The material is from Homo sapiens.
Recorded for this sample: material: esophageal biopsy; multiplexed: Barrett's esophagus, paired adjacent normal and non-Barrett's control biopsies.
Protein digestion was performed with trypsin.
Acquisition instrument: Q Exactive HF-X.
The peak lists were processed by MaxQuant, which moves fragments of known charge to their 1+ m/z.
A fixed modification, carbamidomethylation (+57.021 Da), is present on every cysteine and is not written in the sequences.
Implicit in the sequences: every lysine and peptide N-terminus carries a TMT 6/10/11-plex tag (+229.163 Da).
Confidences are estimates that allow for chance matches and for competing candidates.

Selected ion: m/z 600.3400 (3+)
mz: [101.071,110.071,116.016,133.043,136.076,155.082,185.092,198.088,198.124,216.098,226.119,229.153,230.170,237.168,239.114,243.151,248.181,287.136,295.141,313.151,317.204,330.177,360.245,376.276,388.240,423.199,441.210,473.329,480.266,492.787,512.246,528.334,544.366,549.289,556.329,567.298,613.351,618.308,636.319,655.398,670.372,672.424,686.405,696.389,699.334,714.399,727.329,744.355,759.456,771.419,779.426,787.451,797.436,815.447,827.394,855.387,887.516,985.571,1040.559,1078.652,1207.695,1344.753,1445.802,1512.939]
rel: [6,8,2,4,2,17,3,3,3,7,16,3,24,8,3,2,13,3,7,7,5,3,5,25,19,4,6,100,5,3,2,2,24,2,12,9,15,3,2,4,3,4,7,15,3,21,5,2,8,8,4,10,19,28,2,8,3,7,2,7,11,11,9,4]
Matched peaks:
376.28 → y1 +K
473.33 → y2 +P
237.17 → y2(2+)
544.37 → y3 +A
672.42 → y4 +Q
759.46 → y5 +S
887.52 → y7 +GA
492.79 → y8(2+) +P
388.24 → b2 +GT
556.33 → b4 +PA
613.35 → b5 +G
714.40 → b6 +T
815.45 → b7 +T
1040.56 → b10 +PGA
655.40 → y4-17
696.39 → b6-18
797.44 → b7-18
360.25 → a2
528.33 → a4
686.41 → a6
787.45 → a7
155.08 → internal PG
198.09 → internal SQ-18
216.10 → internal SQ
226.12 → internal PAG
287.14 → internal ASQ
313.15 → internal PGAS
441.21 → internal PGASQ
512.25 → internal PGASQA
101.07 → imm. Q
230.17 → cleaved tag
Putative IDs:
* GTPAGTTPGASQAPK: almost certain, 99%
Modified residues: only the fixed ones | Chemical formula: C72[13C]8H133N19[15N]2O25 | Precursor error: -0.5 ppm | Intensity explained: 72% | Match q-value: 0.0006 | Taxon: Homo sapiens | Observed mass: 1797.998 Da